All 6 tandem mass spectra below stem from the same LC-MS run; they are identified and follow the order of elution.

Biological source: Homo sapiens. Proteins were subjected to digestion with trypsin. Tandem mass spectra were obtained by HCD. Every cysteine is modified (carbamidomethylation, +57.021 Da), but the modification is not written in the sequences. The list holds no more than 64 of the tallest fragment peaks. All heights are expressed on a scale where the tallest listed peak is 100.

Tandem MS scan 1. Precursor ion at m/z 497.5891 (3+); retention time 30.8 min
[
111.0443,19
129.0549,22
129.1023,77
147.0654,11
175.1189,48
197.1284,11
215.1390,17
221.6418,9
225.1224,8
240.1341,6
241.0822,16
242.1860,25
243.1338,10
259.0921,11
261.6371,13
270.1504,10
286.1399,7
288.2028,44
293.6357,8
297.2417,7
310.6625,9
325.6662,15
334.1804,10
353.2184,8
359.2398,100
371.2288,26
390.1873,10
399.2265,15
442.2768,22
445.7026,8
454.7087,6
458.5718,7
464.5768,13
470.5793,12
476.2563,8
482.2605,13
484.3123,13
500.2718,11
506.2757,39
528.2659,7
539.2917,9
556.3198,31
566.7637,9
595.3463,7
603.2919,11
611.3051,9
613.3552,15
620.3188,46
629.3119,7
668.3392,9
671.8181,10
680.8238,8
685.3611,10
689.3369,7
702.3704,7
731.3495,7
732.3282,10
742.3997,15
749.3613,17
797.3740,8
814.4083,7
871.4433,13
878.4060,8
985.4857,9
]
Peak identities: 175.12: y1 | 288.20: y2 | 359.24: y3 | 506.28: y4 | 620.32: y5 | 310.66: y5(2+) | 749.36: y6 | 878.41: y7 | 689.34: y11(2+) | 242.19: b2 | 371.23: b3 | 484.31: b4 | 613.36: b5 | 742.40: b6 | 871.44: b7 | 985.49: b8 | 566.76: b9(2+) | 442.28: y4-CH4SO | 556.32: y5-CH4SO | 603.29: y5-NH3 | 685.36: y6-CH4SO | 731.35: y6-H2O | 732.33: y6-NH3 | 814.41: y7-CH4SO | 680.82: y11-NH3(2+) | 353.22: b3-H2O | 595.35: b5-H2O | 476.26: precursor-CH4SO(3+) | 215.14: internal EL-CO | 225.12: internal EL-H2O | 241.08: internal EE-H2O | 243.13: internal EL | 259.09: internal EE | 500.27: internal KELE
Interpretation: LKELEEENM(+15.99)ALR, 0.99
Calculated monoisotopic mass: 1489.7446 Da | Precursor error: +0.6 ppm | From protein: Trafficking kinesin-binding protein 2 (TRAK2, O60296) | Position in protein: 217-228 | Order not fixed by the main ion series: none

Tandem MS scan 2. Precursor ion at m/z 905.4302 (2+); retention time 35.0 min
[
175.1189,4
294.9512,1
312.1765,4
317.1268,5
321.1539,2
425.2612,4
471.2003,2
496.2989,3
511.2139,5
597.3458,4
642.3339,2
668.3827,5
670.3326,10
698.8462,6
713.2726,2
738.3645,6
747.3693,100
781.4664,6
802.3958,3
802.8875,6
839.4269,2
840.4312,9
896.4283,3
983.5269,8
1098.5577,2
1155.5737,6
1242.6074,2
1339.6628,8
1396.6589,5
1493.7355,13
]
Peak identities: 175.12: y1 | 312.18: y2 | 425.26: y3 | 496.30: y4 | 597.35: y5 | 668.38: y6 | 781.47: y7 | 983.53: y9 | 1098.56: y10 | 1155.57: y11 | 1242.61: y12 | 1339.66: y13 | 670.33: y13(2+) | 698.85: y14(2+) | 1493.74: y15 | 747.37: y15(2+) | 317.13: b3 | 471.20: b5 | 738.36: y15-H2O(2+) | 802.40: y16-H2O(2+) | 802.89: y16-NH3(2+) | 896.43: precursor-H2O(2+) | 511.21: internal PGPSGD
Interpretation: MGQPGPSGDSDLATALHR, 0.99
Calculated monoisotopic mass: 1808.8475 Da | Precursor error: -0.9 ppm | From protein: Trafficking kinesin-binding protein 2 (TRAK2, O60296) | Position in protein: 471-488 | Order not fixed by the main ion series: M1-Q3, S10-D11

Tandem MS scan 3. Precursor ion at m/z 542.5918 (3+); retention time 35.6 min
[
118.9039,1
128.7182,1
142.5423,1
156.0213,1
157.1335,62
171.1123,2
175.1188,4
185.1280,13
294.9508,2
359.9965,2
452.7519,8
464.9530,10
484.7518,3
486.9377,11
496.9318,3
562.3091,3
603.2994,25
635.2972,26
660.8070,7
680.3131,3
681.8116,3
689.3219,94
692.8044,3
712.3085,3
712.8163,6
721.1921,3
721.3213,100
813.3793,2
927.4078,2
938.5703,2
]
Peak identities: 175.12: y1 | 484.75: y7(2+) | 635.30: y10(2+) | 692.80: y11(2+) | 721.32: y12(2+) | 185.13: b2 | 562.31: y4-NH3 | 452.75: y7-CH4SO(2+) | 603.30: y10-CH4SO(2+) | 660.81: y11-CH4SO(2+) | 689.32: y12-CH4SO(2+) | 157.13: a2 | 813.38: precursor(2+) | 171.11: internal IG
Interpretation: AIGDGEDEM(+15.99)LFTRR, 0.90
Calculated monoisotopic mass: 1624.7515 Da | Precursor error: +1.3 ppm | From protein: Insulin receptor substrate 4 (IRS4, O14654) | Position in protein: 385-398 | Order not fixed by the main ion series: A1-I2, G5-D7, E8-R13

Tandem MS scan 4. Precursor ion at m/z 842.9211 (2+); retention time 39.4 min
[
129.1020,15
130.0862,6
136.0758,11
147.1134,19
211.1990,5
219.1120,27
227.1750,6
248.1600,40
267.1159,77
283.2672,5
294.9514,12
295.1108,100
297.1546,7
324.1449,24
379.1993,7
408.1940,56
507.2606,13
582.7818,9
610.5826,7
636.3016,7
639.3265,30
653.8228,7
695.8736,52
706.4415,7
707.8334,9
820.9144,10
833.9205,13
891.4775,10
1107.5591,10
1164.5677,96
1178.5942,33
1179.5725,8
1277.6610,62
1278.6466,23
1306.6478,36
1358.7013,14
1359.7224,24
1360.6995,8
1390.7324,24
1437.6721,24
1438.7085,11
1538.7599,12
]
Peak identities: 147.11: y1 | 248.16: y2 | 379.20: y3 | 507.26: y4 | 636.30: y5 | 891.48: y7 | 1107.56: y9 | 1164.57: y10 | 582.78: y10(2+) | 1277.66: y11 | 639.33: y11(2+) | 1390.73: y12 | 695.87: y12(2+) | 295.11: b2 | 408.19: b3 | 1178.59: b10 | 1306.65: b11 | 653.82: b11(2+) | 1437.67: b12 | 1538.76: b13 | 129.10: y1-H2O | 130.09: y1-NH3 | 267.12: a2 | 1278.65: a11 | 833.92: precursor-H2O(2+) | 227.18: internal IL | 136.08: imm. Y
Interpretation: YMILGTDRVEQMTK, 0.99
Calculated monoisotopic mass: 1683.8324 Da | Precursor error: -2.8 ppm | From protein: Trafficking kinesin-binding protein 2 (TRAK2, O60296) | Position in protein: 94-107 | Order not fixed by the main ion series: Y1-M2, T6-D7, R8-V9

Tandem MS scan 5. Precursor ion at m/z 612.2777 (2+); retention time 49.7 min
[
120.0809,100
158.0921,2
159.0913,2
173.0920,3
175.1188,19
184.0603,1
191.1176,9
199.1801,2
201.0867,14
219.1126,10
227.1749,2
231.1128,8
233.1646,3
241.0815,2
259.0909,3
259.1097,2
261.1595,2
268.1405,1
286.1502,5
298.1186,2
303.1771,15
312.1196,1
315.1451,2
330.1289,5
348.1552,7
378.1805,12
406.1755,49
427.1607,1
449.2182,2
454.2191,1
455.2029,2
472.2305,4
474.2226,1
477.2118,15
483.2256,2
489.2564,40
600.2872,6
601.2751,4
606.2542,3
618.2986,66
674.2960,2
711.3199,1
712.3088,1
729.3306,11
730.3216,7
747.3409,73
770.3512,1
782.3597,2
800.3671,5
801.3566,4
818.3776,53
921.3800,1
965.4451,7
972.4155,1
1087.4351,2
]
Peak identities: 175.12: y1 | 303.18: y2 | 489.26: y3 | 618.30: y4 | 747.34: y5 | 818.38: y6 | 965.45: y7 | 483.23: y7(2+) | 259.11: b2 | 406.18: b3 | 477.21: b4 | 606.25: b5 | 921.38: b7 | 158.09: y1-NH3 | 286.15: y2-NH3 | 472.23: y3-NH3 | 600.29: y4-H2O | 601.28: y4-NH3 | 729.33: y5-H2O | 730.32: y5-NH3 | 800.37: y6-H2O | 801.36: y6-NH3 | 474.22: y7-H2O(2+) | 231.11: a2 | 378.18: a3 | 449.22: a4 | 173.09: internal AE-CO | 191.12: internal FA-CO | 201.09: internal AE | 219.11: internal FA | 241.08: internal EE-H2O | 259.09: internal EE | 312.12: internal AEE-H2O | 315.15: internal WQ | 330.13: internal AEE | 348.16: internal FAE | 120.08: imm. F | 159.09: imm. W
Interpretation: (-17.03)-QFFAEEWQR, 0.99
Calculated monoisotopic mass: 1222.5407 Da | Precursor error: +0.1 ppm | From protein: Trafficking kinesin-binding protein 2 (TRAK2, O60296) | Position in protein: 501-509 | Order not fixed by the main ion series: Q1-F2

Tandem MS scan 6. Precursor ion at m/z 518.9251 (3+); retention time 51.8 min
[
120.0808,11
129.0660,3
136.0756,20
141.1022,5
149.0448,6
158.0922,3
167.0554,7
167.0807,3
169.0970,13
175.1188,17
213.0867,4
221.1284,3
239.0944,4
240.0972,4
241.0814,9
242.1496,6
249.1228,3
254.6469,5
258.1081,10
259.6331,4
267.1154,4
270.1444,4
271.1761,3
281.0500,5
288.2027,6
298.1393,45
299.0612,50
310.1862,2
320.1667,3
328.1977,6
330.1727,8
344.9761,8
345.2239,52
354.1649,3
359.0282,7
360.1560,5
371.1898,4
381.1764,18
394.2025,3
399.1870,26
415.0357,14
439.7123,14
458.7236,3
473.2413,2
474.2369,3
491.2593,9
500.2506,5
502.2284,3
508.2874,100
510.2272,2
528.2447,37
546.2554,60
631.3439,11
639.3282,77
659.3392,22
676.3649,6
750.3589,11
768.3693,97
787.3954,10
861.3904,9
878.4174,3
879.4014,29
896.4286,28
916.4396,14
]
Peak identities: 175.12: y1 | 288.20: y2 | 345.22: y3 | 508.29: y4 | 254.65: y4(2+) | 639.33: y5 | 320.17: y5(2+) | 768.37: y6 | 896.43: y7 | 169.10: b2 | 298.14: b3 | 399.19: b4 | 546.26: b5 | 659.34: b6 | 787.40: b7 | 916.44: b8 | 158.09: y1-NH3 | 271.18: y2-NH3 | 328.20: y3-NH3 | 491.26: y4-NH3 | 750.36: y6-H2O | 878.42: y7-H2O | 879.40: y7-NH3 | 439.71: y7-H2O(2+) | 381.18: b4-H2O | 528.24: b5-H2O | 141.10: a2 | 270.14: a3 | 371.19: a4 | 631.34: a6 | 221.13: internal TF-CO | 240.10: internal QE-H2O | 242.15: internal LQ | 249.12: internal TF | 258.11: internal QE | 120.08: imm. F | 136.08: imm. Y
Interpretation: PAETFLQEMYGLR, 0.99
Calculated monoisotopic mass: 1553.7548 Da | Precursor error: -0.9 ppm | From protein: Trafficking kinesin-binding protein 2 (TRAK2, O60296) | Position in protein: 807-819 | Order not fixed by the main ion series: P1-A2